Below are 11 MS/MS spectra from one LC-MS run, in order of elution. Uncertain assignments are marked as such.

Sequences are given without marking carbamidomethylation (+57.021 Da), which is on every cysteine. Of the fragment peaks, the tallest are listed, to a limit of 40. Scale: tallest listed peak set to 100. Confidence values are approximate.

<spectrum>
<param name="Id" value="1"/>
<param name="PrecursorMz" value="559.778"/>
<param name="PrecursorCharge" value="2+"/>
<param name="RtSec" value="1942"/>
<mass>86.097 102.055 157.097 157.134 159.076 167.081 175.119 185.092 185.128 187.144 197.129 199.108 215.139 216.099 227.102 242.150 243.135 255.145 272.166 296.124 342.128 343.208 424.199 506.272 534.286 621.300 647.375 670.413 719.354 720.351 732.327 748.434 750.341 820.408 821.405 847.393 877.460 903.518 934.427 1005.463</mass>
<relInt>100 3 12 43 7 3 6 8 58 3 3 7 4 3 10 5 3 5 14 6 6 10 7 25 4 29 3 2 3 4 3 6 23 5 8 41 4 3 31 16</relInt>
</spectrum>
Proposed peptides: {"IASPEDYAPR": "near certain"}
Modified residues: none
Calculated monoisotopic mass: 1117.5404 Da
Backbone bonds with an ion: 8 of 9
Residues the ladder does not order: A8-P9
What each peak is: 175.119 (y1+ +R); 343.208 (y3+ +AP); 506.272 (y4+ +Y); 621.300 (y5+ +D); 750.341 (y6+ +E); 424.199 (y7++ +P); 934.427 (y8+ +S); 1005.463 (y9+ +A); 185.128 (b2+ +IA); 255.145 (y2-NH3+); 732.327 (y6-H2O+); 157.134 (a2+); 157.097 (int(SP-CO)); 159.076 (int(AS)); 167.081 (int(SP-H2O)); 185.092 (int(SP)); 199.108 (int(PE-CO)); 227.102 (int(PE)); 342.128 (int(PED)); 86.097 (L/I immonium); 102.055 (E immonium)

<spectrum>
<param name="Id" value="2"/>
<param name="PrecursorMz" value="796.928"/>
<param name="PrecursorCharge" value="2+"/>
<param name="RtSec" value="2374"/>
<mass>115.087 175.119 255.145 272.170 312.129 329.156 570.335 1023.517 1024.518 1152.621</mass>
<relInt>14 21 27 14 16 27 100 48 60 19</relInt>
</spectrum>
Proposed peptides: {"DGRLPLGQADGIQPR": "very likely"}
Modified residues: none
Calculated monoisotopic mass: 1591.8431 Da
Backbone bonds with an ion: 4 of 14
Residues the ladder does not order: D1-R3, L4-D10, G11-Q13
What each peak is: 175.119 (y1+ +R); 272.170 (y2+ +P); 570.335 (y5+ +GIQ); 329.156 (b3+ +DGR); 1023.517 (b10+); 255.145 (y2-NH3+); 312.129 (b3-NH3+); 1024.518 (b10+ isotope)

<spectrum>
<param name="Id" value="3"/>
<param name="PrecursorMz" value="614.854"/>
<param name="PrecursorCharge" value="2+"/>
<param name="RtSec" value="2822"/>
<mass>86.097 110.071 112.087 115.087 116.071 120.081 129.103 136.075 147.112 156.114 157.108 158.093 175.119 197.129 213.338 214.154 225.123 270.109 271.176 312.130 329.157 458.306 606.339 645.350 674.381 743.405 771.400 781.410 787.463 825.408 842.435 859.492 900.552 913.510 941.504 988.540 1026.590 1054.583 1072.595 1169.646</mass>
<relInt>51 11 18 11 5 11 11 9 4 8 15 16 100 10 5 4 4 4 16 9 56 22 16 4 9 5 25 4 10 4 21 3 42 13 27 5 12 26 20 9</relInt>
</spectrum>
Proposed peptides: {"RGDLLSEAVLR": "near certain"}
Modified residues: none
Calculated monoisotopic mass: 1227.6935 Da
Backbone bonds with an ion: 8 of 10
Residues the ladder does not order: G2-D3, S6-E7
What each peak is: 175.119 (y1+ +R); 458.306 (y4+ +AVL); 674.381 (y6+ +SE); 787.463 (y7+ +L); 900.552 (y8+ +L); 1072.595 (y10+ +GD); 329.157 (b3+ +RGD); 771.400 (b7+); 842.435 (b8+ +A); 941.504 (b9+ +V); 1054.583 (b10+ +L); 157.108 (y1-H2O+); 158.093 (y1-NH3+); 271.176 (y2-NH3+); 312.130 (b3-NH3+); 825.408 (b8-NH3+); 743.405 (a7+); 913.510 (a9+); 1026.590 (a10+); 606.339 (parent-NH3++); 86.097 (L/I immonium); 112.087 (R-NH3 immonium)

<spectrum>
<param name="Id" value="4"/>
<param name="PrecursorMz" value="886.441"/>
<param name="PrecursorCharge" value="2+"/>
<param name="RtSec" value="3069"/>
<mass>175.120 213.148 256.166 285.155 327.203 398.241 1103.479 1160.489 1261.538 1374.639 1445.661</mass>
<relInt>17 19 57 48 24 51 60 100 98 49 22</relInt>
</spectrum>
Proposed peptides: {"AAIAALTGPQDEAEQMR": "very likely"}
Modified residues: none
Calculated monoisotopic mass: 1770.8570 Da
Backbone bonds with an ion: 7 of 16
Residues the ladder does not order: A1-I3, P9-M16
What each peak is: 175.120 (y1+ +R); 1103.479 (y9+); 1160.489 (y10+ +G); 1261.538 (y11+ +T); 1374.639 (y12+ +L); 1445.661 (y13+ +A); 256.166 (b3+ +AAI); 327.203 (b4+ +A); 398.241 (b5+ +A)

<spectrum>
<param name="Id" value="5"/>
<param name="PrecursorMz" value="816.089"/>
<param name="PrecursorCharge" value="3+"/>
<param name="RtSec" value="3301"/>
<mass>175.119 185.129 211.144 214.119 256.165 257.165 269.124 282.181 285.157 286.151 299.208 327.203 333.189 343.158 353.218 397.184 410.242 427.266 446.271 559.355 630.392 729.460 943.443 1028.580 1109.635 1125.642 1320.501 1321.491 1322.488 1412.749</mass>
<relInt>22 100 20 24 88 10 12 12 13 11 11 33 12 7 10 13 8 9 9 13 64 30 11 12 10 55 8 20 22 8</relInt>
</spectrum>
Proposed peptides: {"ALAAAGVDVLVVDTAHGHQEGM[+15.9949]LR": "toss-up"}
What each peak is: 175.119 (y1+ +R); 943.443 (y8+); 185.129 (b2+ +AL); 256.165 (b3+ +A); 327.203 (b4+ +A); 299.208 (a4+); 214.119 (int(AAA)); 343.158 (int(AGVD))
Probably mixed in: SGMCNICHTMQPGNQVALLSAR (3+), giving 333.189 (y3+); 446.271 (y4+); 559.355 (y5+); 630.392 (y6+); 729.460 (y7+); 1028.580 (y10+); 1125.642 (y11+); 1320.501 (b11+)

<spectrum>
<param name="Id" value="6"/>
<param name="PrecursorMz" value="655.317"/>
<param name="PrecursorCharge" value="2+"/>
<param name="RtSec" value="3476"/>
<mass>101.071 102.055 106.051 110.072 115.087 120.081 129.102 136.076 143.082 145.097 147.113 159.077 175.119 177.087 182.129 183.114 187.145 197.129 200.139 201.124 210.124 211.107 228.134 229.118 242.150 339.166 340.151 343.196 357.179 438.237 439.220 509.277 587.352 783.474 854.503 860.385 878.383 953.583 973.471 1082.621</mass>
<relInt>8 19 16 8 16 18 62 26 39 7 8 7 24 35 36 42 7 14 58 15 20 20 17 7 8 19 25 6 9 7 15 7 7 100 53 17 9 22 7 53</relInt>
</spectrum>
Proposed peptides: {"AAVEEAGYSLAAAS": "very likely"}
Modified residues: none
Calculated monoisotopic mass: 1308.6198 Da
Backbone bonds with an ion: 5 of 13
Residues the ladder does not order: E4-S9, L10-A12
What each peak is: 106.051 (y1+ +S); 177.087 (y2+ +A); 143.082 (b2+ +AA); 242.150 (b3+ +V); 878.383 (b9+); 159.077 (y2-H2O+); 860.385 (b9-H2O+); 973.471 (b10-H2O+); 115.087 (a2+); 343.196 (int(SLAA)); 102.055 (E immonium); 136.076 (Y immonium)
Probably mixed in: QVEVAPVEVALR (2+), giving 175.119 (y1+); 228.134 (b2+); 357.179 (b3+); 587.352 (y5+); 783.474 (y7+); 953.583 (y9+); 1082.621 (y10+)

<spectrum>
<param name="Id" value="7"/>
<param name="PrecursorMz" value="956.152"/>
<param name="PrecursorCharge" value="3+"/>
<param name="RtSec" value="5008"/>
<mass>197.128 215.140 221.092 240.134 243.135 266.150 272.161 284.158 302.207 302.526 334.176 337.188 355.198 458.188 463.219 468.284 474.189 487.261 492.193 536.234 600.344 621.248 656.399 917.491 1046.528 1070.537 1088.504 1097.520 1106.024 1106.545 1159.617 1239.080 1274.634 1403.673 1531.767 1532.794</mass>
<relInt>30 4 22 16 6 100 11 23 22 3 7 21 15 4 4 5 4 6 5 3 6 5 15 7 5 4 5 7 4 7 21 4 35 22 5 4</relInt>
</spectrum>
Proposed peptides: {"GYIEGQLRELDEKSTSTDSTPVSAIGL": "very likely"}
Modified residues: none
Calculated monoisotopic mass: 2865.4244 Da
Backbone bonds with an ion: 11 of 26
Residues the ladder does not order: G1-Y2, G5-R8, S14-T20, P21-A24, I25-L27
What each peak is: 302.207 (y3+ +IGL); 656.399 (y7+); 221.092 (b2+ +GY); 334.176 (b3+ +I); 463.219 (b4+ +E); 917.491 (b8+); 1046.528 (b9+ +E); 1159.617 (b10+ +L); 1274.634 (b11+ +D); 1403.673 (b12+ +E); 1531.767 (b13+ +K); 1106.024 (b20++); 1097.520 (b20-NH3++); 1239.080 (b23-NH3++); 266.150 (int(PVS-H2O)); 272.161 (int(SAI)); 284.158 (int(PVS)); 355.198 (int(PVSA)); 468.284 (int(PVSAI))

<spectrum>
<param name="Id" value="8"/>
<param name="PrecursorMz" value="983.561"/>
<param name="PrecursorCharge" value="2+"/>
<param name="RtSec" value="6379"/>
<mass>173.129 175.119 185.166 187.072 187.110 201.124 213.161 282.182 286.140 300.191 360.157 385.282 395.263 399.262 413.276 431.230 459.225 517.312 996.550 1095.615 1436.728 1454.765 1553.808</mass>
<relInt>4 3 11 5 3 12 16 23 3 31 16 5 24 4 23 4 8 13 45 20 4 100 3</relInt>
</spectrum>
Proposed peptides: {"LVSLVPFDVPPGLDTGAIR": "very likely"}
Modified residues: none
Calculated monoisotopic mass: 1965.0935 Da
Backbone bonds with an ion: 8 of 18
Residues the ladder does not order: L1-V2, P6-D8, P10-D14, T15-I18
What each peak is: 175.119 (y1+ +R); 517.312 (y5+); 996.550 (y10+); 1095.615 (y11+ +V); 1454.765 (y14+ +PFD); 213.161 (b2+ +LV); 300.191 (b3+ +S); 413.276 (b4+ +L); 282.182 (b3-H2O+); 395.263 (b4-H2O+); 185.166 (a2+); 385.282 (a4+); 173.129 (int(SL-CO)); 201.124 (int(SL)); 286.140 (int(GLD)); 360.157 (int(PFD)); 399.262 (int(VSLV)); 459.225 (int(VPFD))

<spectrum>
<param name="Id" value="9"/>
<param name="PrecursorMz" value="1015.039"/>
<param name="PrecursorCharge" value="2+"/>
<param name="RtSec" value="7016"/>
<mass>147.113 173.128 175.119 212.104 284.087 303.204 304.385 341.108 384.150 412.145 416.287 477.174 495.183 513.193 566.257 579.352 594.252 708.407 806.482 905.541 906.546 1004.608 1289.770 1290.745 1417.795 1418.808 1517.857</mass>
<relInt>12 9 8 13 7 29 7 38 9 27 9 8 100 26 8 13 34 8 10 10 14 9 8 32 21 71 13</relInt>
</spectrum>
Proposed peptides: {"[-17.0265]-QGDGATVGAGDLVVVQYLGVK": "near certain"}
Modified residues: cyclisation to pyroglutamate on the N-terminus
Calculated monoisotopic mass: 2028.0528 Da
Backbone bonds with an ion: 13 of 20
Residues the ladder does not order: Q1-D3, G8-A9, G10-L12, V15-Q16, G19-V20
What each peak is: 147.113 (y1+ +K); 303.204 (y3+ +GV); 416.287 (y4+ +L); 579.352 (y5+ +Y); 806.482 (y7+ +VQ); 905.541 (y8+ +V); 1004.608 (y9+ +V); 1289.770 (y12+ +GDL); 1417.795 (y14+ +GA); 284.087 (b3+ +[-17.0265]-QGD); 341.108 (b4+ +G); 412.145 (b5+ +A); 513.193 (b6+ +T); 495.183 (b6-H2O+); 594.252 (b7-H2O+); 384.150 (a5+)

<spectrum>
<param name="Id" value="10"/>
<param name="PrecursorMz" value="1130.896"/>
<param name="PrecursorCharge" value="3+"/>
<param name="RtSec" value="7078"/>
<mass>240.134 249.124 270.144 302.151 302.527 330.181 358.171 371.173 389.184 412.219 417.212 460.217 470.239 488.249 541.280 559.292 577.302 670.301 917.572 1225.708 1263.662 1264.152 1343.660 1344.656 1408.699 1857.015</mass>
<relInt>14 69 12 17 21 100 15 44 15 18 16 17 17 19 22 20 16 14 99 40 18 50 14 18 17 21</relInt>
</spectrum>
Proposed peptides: {"FTVSAAQCPQISEDWEEAVPLDVILFGGRR": "toss-up"}
What each peak is: 917.572 (y8+); 1857.015 (y16+); 1263.662 (y22++); 1343.660 (y23++ +C); 249.124 (b2+ +FT); 577.302 (b6+); 1225.708 (y11-NH3+); 330.181 (b3-H2O+); 417.212 (b4-H2O+); 488.249 (b5-H2O+); 559.292 (b6-H2O+)

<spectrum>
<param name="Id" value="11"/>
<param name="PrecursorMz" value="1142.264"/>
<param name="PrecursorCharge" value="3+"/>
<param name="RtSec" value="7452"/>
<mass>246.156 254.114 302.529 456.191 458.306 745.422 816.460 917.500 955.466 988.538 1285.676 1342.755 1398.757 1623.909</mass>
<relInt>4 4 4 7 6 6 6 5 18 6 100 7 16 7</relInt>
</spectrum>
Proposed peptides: {"VVGAALEEDAPWGDLTSTTLLPAEATATADLVAR": "very likely"}
Modified residues: none
Calculated monoisotopic mass: 3423.7409 Da
Backbone bonds with an ion: 9 of 33
Residues the ladder does not order: V1-A10, P11-L20, P22-E24, T28-D30, L31-V32, A33-R34
What each peak is: 246.156 (y2+ +AR); 458.306 (y4+ +LV); 745.422 (y7+ +TAD); 816.460 (y8+ +A); 917.500 (y9+ +T); 988.538 (y10+ +A); 1285.676 (y13+ +PAE); 1398.757 (y14+ +L); 955.466 (b10+)

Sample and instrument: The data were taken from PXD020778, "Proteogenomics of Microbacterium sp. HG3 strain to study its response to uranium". Source species: Microbacterium sp. The proteins underwent trypsin digestion. For these measurements the instrument was Q Exactive HF.